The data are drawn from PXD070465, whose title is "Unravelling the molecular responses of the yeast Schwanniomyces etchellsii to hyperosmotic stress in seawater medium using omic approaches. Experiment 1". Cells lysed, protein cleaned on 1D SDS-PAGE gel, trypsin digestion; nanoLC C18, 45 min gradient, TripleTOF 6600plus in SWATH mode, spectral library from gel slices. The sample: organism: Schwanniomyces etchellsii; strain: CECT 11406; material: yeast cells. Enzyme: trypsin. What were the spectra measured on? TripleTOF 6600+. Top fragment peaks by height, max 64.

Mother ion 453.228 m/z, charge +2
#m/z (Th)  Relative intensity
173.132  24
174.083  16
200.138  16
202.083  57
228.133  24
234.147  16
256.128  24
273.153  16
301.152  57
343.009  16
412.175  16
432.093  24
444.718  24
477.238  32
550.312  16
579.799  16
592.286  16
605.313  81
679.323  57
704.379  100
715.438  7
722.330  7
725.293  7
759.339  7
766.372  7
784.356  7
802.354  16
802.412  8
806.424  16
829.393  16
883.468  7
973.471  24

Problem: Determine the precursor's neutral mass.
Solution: The calculation (m/z − 1.00728) × 2 returns 904.441 Da.

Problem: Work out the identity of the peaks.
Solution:
mz,ion
202.083,b2
234.147,y2
273.153,a3
301.152,b3
412.175,b4-NH3
444.718,prec-NH3^2
477.238,y4
605.313,y5
704.379,y6
759.339,b7

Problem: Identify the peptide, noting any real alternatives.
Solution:
1) SNVQGWSK	98%

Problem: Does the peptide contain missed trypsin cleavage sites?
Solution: No site was missed.